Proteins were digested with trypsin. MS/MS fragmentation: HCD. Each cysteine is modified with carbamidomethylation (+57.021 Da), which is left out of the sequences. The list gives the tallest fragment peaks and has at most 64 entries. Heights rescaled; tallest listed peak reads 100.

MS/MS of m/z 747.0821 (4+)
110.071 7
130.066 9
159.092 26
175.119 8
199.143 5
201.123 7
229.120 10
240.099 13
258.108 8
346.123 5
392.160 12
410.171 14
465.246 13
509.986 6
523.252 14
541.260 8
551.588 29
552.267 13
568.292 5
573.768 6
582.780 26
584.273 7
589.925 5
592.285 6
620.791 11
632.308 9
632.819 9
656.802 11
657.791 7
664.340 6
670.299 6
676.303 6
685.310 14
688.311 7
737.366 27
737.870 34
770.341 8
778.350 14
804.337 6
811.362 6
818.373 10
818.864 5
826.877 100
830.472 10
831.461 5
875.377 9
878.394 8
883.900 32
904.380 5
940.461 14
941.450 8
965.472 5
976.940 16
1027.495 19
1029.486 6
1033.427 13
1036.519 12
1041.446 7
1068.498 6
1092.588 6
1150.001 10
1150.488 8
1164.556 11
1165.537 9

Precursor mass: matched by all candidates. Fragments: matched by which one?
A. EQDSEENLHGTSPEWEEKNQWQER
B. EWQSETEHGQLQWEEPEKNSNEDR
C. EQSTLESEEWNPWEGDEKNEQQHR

It is C, EQSTLESEEWNPWEGDEKNEQQHR.

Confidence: almost certain
Ions assigned:
110.071	immonium H
159.092	immonium W
175.119	y1
240.099	b2-H2O
258.108	b2
346.123	int ESE
541.260	b5-H2O
551.588	y13+++
568.292	y4
592.285	y9++
620.791	y10++
670.299	b6-H2O
676.303	y11-H2O++
685.310	y11++
688.311	b6
778.350	y12++
818.373	y13-NH3++
826.877	y13++
875.377	y14-NH3++
883.900	y14++
904.380	b8
976.940	y15++
1033.427	b9
1041.446	y16++
1068.498	y8
1165.537	y9-H2O